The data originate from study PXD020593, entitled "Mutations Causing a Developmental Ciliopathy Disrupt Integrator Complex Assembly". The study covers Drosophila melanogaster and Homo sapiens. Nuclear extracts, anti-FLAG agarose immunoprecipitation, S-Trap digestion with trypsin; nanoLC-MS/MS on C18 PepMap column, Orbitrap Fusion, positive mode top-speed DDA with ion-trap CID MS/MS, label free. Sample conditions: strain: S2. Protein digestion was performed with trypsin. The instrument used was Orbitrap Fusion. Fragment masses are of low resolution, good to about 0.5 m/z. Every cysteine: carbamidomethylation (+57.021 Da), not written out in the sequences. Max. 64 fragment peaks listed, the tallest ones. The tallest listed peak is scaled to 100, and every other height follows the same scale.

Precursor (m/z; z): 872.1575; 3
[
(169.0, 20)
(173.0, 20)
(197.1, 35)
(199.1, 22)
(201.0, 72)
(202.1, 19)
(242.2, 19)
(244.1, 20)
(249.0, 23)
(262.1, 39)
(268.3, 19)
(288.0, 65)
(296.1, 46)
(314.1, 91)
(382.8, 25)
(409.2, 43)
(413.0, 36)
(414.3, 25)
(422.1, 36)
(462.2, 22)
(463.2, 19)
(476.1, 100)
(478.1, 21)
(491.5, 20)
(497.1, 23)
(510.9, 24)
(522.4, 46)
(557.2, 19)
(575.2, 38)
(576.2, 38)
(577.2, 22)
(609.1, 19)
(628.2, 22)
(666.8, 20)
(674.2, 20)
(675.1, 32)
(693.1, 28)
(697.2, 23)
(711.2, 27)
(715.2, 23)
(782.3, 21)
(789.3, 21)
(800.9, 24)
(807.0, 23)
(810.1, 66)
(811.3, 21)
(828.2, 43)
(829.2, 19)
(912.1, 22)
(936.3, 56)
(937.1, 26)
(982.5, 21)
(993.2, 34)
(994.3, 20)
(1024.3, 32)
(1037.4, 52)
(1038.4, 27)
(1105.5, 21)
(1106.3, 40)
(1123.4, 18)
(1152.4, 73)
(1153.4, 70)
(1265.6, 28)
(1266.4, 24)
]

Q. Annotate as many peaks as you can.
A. 262.1 is y_2 +DK, 476.1 is y_4 +TL, 575.2 is y_5 +V, 288.0 is y_5++, 674.2 is y_6 +V, 789.3 is y_7 +D, 936.3 is y_8 +F, 1037.4 is y_9 +T, 1152.4 is y_10 +D, 1265.6 is y_11 +I, 201.0 is b_2 +AE, 314.1 is b_3 +I, 413.0 is b_4 +V, 715.2 is b_7 +SNT, 828.2 is b_8 +I, 1024.3 is b_10 +PV, 1123.4 is b_11 +V, 675.1 is b_13++ +LL, 557.2 is y_5-H2O, 697.2 is b_7-H2O, 1105.5 is b_11-H2O, 173.0 is a_2, 829.2 is b_8 13C, 937.1 is y_8 13C, 1038.4 is y_9 13C

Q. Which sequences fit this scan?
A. AEIVSNTIPVVLLIDTFDVVTLDK [99%]

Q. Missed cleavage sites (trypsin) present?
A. None.

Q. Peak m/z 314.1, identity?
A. The m/z 314.1 peak is b_3, meaning the first 3 residues (AEI), charge 1+.

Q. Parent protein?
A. Hpr1 (Hpr1, Q9VNI8, Drosophila melanogaster), residues 92 to 115.